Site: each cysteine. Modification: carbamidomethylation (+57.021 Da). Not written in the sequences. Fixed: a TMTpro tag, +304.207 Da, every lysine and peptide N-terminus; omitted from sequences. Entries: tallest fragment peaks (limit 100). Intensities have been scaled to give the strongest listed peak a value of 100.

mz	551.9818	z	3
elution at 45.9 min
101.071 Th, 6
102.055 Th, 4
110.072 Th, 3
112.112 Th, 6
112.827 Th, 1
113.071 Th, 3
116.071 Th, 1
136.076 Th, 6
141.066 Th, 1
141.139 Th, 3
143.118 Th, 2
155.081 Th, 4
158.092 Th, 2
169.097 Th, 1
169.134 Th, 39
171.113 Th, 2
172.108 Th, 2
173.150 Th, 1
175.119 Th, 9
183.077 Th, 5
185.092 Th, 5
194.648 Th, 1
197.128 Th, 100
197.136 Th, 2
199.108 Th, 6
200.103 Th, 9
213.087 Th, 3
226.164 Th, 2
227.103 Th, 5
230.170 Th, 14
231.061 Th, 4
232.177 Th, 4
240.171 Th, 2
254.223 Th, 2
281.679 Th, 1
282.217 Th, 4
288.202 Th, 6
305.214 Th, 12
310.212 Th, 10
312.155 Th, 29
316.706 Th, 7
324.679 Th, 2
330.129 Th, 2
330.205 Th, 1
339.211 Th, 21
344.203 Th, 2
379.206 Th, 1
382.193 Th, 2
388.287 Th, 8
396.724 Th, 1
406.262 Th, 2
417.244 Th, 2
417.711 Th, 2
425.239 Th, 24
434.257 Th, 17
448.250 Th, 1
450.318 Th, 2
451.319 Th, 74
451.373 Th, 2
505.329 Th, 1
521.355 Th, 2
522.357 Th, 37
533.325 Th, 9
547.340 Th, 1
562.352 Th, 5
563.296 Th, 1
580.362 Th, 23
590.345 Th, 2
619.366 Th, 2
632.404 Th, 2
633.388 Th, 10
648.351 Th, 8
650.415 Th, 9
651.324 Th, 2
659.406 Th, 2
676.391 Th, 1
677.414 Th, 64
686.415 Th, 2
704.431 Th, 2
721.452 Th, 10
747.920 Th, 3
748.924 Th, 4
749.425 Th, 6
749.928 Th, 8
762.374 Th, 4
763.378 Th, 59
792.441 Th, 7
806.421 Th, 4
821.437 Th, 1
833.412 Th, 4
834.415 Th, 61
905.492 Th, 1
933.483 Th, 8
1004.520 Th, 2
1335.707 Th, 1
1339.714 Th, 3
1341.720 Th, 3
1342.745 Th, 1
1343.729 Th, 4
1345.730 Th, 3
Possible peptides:
  EVDDAVAQAK | 99%
Modified residues: only the fixed ones; Theoretical neutral mass: 1652.9230 Da; Neutral mass: 1652.924 Da
Annotated peaks:
ion	m/z
Q immonium	101.07
E immonium	102.06
y(1)²⁺	226.16
cleaved tag	305.21
VDD internal	330.13
a(1)	406.26
b(1)	434.26
y(1)	451.32
a(2)	505.33
y(2)	522.36
b(2)	533.33
y(3)-H2O	632.40
y(3)-NH3	633.39
b(3)	648.35
y(3)	650.42
y(4)-NH3	704.43
y(4)	721.45
b(4)	763.38
a(5)	806.42
b(5)	834.42
a(6)	905.49
b(6)	933.48
b(7)	1004.52

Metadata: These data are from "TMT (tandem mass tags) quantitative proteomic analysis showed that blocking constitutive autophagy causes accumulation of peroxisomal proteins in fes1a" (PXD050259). Sample origin: Arabidopsis thaliana. Sample details: material: seedlings; medium: MS solid medium. Cleavage enzyme: trypsin. Instrument and fragmentation method: Q Exactive HF, HCD.